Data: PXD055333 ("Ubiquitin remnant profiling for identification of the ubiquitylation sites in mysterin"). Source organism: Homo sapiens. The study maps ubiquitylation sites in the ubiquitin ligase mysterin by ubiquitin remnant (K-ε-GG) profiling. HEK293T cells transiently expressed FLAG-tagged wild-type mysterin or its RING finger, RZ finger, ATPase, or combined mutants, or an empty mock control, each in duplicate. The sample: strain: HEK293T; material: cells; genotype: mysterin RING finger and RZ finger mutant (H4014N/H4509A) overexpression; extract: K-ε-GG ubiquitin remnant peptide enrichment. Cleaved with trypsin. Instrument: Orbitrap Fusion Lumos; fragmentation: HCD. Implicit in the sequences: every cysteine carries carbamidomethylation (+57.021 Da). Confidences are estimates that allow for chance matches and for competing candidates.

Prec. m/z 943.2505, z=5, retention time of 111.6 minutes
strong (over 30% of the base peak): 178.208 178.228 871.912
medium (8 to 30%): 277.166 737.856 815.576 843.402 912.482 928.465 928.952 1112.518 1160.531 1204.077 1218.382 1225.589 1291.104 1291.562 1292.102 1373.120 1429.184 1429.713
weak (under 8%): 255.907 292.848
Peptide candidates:
  VYYSPGPKDEDEDYIVDHTIIMYLIGPDGEFLDYFGQNKR: 60%
Precursor neutral mass: 4711.216 Da
Interpreted peaks: y15^2 at 871.912 | y16^2 at 928.465 | y14^2 at 843.402 | b21^2 at 1225.589 | b20-NH3^2 at 1160.531 | y7 at 912.482 | b24^2 at 1429.184 | b22^2 at 1291.104 | y37^3 at 1429.713 | b19^2 at 1112.518